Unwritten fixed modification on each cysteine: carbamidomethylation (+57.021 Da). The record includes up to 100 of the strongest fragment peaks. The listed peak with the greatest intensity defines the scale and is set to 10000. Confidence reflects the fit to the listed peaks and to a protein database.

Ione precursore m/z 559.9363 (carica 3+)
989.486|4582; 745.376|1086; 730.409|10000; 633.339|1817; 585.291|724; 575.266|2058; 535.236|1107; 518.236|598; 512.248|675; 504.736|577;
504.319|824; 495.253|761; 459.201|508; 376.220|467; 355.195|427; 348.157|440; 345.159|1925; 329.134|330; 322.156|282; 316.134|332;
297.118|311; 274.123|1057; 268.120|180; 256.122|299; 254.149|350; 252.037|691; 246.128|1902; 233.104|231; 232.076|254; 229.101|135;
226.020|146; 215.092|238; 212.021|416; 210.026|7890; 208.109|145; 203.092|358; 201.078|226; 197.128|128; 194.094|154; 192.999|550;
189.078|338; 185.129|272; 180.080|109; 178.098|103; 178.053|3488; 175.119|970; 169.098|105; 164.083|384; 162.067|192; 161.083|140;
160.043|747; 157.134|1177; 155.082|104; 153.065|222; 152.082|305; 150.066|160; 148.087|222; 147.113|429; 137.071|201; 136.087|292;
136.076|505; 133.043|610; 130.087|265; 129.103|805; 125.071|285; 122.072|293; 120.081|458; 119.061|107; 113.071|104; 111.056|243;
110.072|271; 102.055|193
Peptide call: ALCLACGSDPEKGTAK, firm, 99%
Modified residues: only the fixed ones; Mass error: +0.5 ppm; Bonds covered: 8 of 15; Stretches of unproven order: A1-L2, L4-A5, G7-D9, P10-E11, G13-A15
Fragment ions: 102.055: immonium E, 129.103: y1-H2O, 130.087: y1-NH3, 133.043: immonium C(cam), 147.113: y1, 157.134: a2, 185.129: b2, 345.159: b3, 376.220: y4, 495.253: y10 2+, 504.319: y5, 575.266: y11 2+, 730.409: y7, 989.486: y10

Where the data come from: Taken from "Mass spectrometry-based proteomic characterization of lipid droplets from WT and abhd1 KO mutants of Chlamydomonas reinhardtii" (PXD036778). Derived from Chlamydomonas reinhardtii. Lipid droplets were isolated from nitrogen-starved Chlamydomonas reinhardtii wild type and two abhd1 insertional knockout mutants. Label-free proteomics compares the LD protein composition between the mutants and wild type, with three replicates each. Lipid droplets isolated by sucrose gradient flotation from French-press lysed N-starved cells, detergent and salt washed, trypsin digested, nanoLC-MS/MS on Q Exactive HF, label-free. Digestion protease: trypsin. Acquired on Q Exactive HF.